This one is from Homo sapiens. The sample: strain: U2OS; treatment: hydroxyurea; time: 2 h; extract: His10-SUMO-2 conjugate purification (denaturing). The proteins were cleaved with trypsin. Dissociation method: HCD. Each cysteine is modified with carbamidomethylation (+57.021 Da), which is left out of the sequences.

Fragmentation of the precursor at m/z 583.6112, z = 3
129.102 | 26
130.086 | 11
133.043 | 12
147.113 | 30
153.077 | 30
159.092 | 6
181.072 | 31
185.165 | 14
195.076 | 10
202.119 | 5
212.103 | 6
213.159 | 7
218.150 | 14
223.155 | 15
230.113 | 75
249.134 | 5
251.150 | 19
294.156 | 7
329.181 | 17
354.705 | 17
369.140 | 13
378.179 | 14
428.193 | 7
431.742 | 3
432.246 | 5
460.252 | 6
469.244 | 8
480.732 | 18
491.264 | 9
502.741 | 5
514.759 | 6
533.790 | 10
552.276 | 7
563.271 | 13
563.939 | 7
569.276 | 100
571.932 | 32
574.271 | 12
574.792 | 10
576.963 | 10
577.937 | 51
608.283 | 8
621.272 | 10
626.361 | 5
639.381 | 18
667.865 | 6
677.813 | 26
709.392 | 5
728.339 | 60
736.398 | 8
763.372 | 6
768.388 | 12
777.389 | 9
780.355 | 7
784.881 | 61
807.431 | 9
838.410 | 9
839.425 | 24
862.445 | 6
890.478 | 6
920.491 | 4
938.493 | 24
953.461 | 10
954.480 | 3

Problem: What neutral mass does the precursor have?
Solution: 1747.812 Da = 3 × (m/z − 1.00728).

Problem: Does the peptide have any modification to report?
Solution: Yes, carbamylation on the N-terminus.

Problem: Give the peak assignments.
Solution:
147.113  y1 +K
218.150  y2 +A
378.179  y3 +C
491.264  y4 +L
677.813  y11^2
728.339  y12^2 +T
784.881  y13^2 +L
181.072  b1 +[Carbamyl]-H
294.156  b2 +L
129.102  y1-18
130.086  y1-17
621.272  b10-17^2
153.077  a1
577.937  precursor-17^3
133.043  immonium C(cam)

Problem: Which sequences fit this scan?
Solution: [Carbamyl]-HLTSRPYACELCAK (confidence 0.99)

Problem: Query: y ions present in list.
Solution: y1, y2, y3, y4, y11, y12 and y13.

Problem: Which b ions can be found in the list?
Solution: b1 and b2.